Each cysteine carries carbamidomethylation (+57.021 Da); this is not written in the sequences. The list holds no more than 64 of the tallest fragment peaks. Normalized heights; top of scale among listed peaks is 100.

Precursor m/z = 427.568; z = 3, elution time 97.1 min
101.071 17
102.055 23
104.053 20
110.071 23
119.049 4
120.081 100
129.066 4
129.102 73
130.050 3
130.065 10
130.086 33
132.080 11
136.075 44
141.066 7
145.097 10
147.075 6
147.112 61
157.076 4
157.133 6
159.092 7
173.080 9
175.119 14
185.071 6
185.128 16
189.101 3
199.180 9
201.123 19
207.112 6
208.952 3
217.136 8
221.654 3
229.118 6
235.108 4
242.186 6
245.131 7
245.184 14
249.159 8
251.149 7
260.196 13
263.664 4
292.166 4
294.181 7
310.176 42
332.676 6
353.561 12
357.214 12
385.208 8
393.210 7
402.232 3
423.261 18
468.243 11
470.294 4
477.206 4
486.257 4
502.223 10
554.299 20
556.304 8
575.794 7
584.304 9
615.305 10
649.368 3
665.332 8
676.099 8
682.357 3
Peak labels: 101.071 immonium Q; 102.055 immonium E; 104.053 immonium M; 129.102 y1-H2O; 130.086 y1-NH3; 136.075 immonium Y; 147.112 y1; 242.186 b2; 292.166 y2-H2O; 310.176 y2; 357.214 b3; 423.261 y3; 470.294 b4; 486.257 b8²⁺; 554.299 y4; 575.794 y9-NH3²⁺; 584.304 y9²⁺; 665.332 y5-NH3; 682.357 y5
Candidate: LKDLEQMLYK, 99%
Modified residues: none | Formula: C58H97N13O17S | Source protein: Coiled-coil domain-containing protein 77 (CCDC77, Q9BR77) | Location: 431-440 | Taxon: Homo sapiens | Measured neutral mass: 1279.682 Da

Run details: The biological source of the sample is Homo sapiens. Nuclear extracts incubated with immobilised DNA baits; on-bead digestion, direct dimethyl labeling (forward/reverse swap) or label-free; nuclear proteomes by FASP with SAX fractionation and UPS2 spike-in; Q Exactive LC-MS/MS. Sample details: strain: K562; treatment: none (nuclear proteome); extract: nuclear extract, FASP digest; method: label-free, SAX fractionation; fraction: SAX pH 6. The proteins underwent trypsin digestion. Spectra were acquired by HCD fragmentation.